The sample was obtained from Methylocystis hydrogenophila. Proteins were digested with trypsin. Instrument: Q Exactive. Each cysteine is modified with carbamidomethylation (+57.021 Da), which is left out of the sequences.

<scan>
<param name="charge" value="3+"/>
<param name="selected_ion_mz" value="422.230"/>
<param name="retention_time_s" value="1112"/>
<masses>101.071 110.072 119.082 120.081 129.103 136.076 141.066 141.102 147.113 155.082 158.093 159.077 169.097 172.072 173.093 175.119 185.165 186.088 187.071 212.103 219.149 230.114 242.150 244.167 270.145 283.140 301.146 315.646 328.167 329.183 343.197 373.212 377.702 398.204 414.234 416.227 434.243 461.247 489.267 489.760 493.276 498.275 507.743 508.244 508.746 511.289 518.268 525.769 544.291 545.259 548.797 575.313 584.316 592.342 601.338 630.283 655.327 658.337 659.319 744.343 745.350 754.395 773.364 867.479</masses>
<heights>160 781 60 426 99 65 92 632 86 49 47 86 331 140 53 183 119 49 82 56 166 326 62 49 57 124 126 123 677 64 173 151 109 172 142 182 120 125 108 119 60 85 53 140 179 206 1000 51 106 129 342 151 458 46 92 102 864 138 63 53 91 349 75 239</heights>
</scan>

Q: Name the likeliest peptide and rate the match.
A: PATQLVHGGTQR (confidence 0.99)

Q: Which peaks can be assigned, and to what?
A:
- y1, 175.119
- y4, 461.247
- y5, 518.268
- y6, 655.327
- y6^2, 328.167
- y7, 754.395
- y7^2, 377.702
- y8, 867.479
- y8^2, 434.243
- y9^2, 498.275
- y10^2, 548.797
- y11^2, 584.316
- b2, 169.097
- b3, 270.145
- b4, 398.204
- b5, 511.289
- y1-NH3, 158.093
- y9-H2O^2, 489.267
- y9-NH3^2, 489.760
- y11-H2O^2, 575.313
- b5-H2O, 493.276
- b6-H2O, 592.342
- a2, 141.102
- a3, 242.150
- precursor-H2O^3, 416.227
- int. GT-H2O, 141.066
- int. AT-H2O, 155.082
- int. GT, 159.077
- int. AT, 173.093
- int. TQ-H2O, 212.103
- int. TQ, 230.114
- int. TQL, 343.197
- int. ATQL, 414.234
- imm. Q, 101.071
- imm. H, 110.072

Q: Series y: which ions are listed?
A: y1, y4, y5, y6, y7, y8, y9, y10 and y11.

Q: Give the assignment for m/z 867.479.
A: The ion y8 accounts for m/z 867.479: the last 8 residues (LVHGGTQR), charge 1+.

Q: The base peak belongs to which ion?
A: The signal at m/z 518.268 is annotated y5: the last 5 residues (GGTQR), charge 1+.